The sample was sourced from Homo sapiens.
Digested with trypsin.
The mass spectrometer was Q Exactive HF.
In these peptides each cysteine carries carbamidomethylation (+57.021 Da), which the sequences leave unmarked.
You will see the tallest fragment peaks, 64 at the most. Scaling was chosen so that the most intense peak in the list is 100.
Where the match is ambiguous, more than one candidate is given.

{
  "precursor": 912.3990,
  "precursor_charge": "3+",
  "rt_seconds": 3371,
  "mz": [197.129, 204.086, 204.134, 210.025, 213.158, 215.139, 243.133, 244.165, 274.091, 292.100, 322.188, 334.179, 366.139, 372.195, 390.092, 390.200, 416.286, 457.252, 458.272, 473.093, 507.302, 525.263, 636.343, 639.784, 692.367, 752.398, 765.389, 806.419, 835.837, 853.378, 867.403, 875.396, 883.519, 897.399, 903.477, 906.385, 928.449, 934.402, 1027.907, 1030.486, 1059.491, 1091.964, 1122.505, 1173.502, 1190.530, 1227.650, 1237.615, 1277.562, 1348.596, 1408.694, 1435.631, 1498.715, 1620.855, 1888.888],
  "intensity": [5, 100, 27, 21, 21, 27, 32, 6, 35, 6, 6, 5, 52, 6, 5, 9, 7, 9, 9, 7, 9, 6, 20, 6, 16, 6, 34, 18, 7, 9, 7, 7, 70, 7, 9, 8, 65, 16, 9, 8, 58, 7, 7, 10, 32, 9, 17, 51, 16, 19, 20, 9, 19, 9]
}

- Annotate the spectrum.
  322.188	y2
507.302	y4
636.343	y5
765.389	y6
928.449	y7
1059.491	y8
1190.530	y9
1277.562	y10
1348.596	y11
1435.631	y12
906.385	y15^2+
1027.907	y18^2+
1091.964	y19^2+
1173.502	y20^2+
243.133	b2
390.200	b3
752.398	b6
372.195	b3-H2O
1122.505	b10-H2O
215.139	a2

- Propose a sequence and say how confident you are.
  ELFYKADGESCSASMMYQ(deam)EGKFR
Confidence: 0.99
Alternatives: -

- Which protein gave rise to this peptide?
  Antithrombin-III (SERPINC1, P01008), residues 269 to 291.

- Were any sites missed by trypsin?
  The missed-cleavage count is 2, with no cut after K5 and K21.

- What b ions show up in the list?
  b2, b3 and b6.

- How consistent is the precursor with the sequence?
  A theoretical m/z of 912.3977 puts the error at +1.4 ppm.